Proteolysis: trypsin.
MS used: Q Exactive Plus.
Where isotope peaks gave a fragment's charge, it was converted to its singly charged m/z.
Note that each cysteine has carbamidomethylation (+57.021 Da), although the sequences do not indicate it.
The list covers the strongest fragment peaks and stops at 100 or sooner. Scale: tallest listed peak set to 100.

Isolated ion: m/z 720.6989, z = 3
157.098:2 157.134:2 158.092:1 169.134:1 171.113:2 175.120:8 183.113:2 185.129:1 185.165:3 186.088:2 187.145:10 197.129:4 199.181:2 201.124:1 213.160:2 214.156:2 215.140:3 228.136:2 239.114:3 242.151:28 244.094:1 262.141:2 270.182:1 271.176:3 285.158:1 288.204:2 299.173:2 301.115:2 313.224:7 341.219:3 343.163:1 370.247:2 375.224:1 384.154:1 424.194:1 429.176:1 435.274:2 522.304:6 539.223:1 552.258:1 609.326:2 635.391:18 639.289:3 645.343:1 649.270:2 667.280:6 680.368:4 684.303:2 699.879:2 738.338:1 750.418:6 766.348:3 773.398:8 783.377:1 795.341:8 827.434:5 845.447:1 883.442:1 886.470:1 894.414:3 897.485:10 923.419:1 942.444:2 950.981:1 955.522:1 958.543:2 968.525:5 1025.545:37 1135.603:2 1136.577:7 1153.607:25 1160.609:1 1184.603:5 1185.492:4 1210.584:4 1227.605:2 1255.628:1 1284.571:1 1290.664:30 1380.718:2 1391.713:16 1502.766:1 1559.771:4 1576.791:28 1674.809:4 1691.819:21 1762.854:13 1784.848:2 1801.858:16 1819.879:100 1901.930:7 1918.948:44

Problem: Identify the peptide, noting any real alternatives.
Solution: AGIVGADGQTHQGAFDLSFLR, 0.99

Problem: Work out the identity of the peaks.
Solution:
ion	m/z
internal VG	157.098
y1-NH3+	158.092
internal GI	171.113
y1+	175.120
internal LS-H2O	183.113
internal IV-CO	185.165
internal GQ	186.088
internal LS	201.124
internal IV	213.160
a3+	214.156
internal VGA	228.136
internal TH	239.114
b3+	242.151
internal GAD	244.094
internal GIV	270.182
y2-NH3+	271.176
y2+	288.204
internal DGQ	301.115
a4+	313.224
b4+	341.219
internal VGAD	343.163
internal GQTH	424.194
y3+	435.274
y4+	522.304
y5+	635.391
y6+	750.418
y7+	897.485
y18-H2O++	950.981
y8+	968.525
y9+	1025.545
y10-H2O+	1135.603
y10-NH3+	1136.577
y10+	1153.607
y11+	1290.664
y12+	1391.713
y14-NH3+	1559.771
y14+	1576.791
y15+	1691.819
y16+	1762.854
y17-H2O+	1801.858
y17+	1819.879
y18-NH3+	1901.930
y18+	1918.948

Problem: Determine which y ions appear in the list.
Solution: y1, y2, y3, y4, y5, y6, y7, y8, y9, y10, y11, y12, y14, y15, y16, y17 and y18.